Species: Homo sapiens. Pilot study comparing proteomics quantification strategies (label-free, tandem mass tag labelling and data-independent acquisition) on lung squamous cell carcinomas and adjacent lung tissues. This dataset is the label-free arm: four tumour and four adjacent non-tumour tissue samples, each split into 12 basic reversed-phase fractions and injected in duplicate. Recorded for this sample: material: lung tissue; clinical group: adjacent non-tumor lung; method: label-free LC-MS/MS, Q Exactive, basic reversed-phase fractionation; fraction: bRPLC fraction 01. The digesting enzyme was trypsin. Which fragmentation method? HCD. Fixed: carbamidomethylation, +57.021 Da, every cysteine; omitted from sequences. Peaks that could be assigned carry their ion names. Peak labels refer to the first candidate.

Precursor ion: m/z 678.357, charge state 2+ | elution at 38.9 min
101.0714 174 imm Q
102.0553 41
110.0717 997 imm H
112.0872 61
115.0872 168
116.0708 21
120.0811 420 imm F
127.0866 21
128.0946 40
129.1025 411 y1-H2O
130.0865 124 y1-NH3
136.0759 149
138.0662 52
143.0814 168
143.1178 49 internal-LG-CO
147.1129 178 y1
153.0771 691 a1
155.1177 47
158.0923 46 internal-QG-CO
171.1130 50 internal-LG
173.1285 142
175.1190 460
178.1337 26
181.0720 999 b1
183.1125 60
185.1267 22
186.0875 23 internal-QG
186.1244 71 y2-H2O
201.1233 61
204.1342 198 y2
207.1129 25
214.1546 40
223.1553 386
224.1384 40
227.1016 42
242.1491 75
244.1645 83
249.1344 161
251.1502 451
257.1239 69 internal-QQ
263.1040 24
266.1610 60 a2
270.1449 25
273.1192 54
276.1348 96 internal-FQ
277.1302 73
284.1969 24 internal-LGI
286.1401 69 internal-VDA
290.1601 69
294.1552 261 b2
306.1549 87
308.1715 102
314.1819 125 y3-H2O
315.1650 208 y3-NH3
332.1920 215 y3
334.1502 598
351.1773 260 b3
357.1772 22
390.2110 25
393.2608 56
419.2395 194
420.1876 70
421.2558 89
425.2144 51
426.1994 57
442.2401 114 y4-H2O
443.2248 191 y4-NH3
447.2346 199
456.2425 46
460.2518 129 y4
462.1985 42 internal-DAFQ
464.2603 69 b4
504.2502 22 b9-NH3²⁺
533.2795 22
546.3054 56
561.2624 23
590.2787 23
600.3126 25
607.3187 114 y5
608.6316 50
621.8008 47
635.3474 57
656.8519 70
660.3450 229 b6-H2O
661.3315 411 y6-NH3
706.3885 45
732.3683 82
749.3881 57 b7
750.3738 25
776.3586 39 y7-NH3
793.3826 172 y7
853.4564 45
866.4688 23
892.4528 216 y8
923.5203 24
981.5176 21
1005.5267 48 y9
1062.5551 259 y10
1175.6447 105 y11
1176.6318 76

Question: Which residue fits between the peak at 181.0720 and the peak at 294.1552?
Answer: A difference of 113.0832 is observed; it matches leucine or isoleucine (L/I), residue mass 113.0841.

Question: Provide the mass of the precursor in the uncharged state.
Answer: M = (m/z − 1.00728) × 2 = 1354.699 Da.

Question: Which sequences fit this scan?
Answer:
- (+43.01)-HLGIVDAFQQGK [high, 99%]

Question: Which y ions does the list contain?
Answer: y1, y2, y3, y4, y5, y7, y8, y9, y10 and y11.

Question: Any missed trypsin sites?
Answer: The peptide contains none.